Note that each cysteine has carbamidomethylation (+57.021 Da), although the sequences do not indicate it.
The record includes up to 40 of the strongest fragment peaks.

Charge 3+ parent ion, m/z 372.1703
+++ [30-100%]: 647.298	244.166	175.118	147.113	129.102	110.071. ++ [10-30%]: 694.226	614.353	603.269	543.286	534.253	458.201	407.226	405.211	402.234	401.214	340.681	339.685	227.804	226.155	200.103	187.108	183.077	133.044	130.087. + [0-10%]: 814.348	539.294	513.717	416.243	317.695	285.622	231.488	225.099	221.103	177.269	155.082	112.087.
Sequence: AQTCDHSAPK (prob. 0.99)
Mods: only the fixed ones
Precursor error: +1.6 ppm
Matched intensity: 50%
Bond coverage: 6 of 9
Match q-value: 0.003
Organism: Mus musculus
Neutral mass: 1113.489 Da
Order taken from the database: A1-Q2, C4-D5, S7-A8
Fragment matches:
  110.07 imm. H
  129.10 y1-H2O+
  130.09 y1-NH3+
  133.04 imm. C(cam)
  147.11 y1+
  183.08 b2-NH3+
  200.10 b2+
  226.16 y2-H2O+
  244.17 y2+
  402.23 y4+
  458.20 y8++
  513.72 y9-NH3++
  539.29 y5+
  814.35 y7+

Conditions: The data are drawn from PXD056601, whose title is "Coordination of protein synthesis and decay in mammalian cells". Organism of origin: Mus musculus. Digestion enzyme: trypsin. The spectra come from Orbitrap Exploris 480, and fragmentation was by HCD.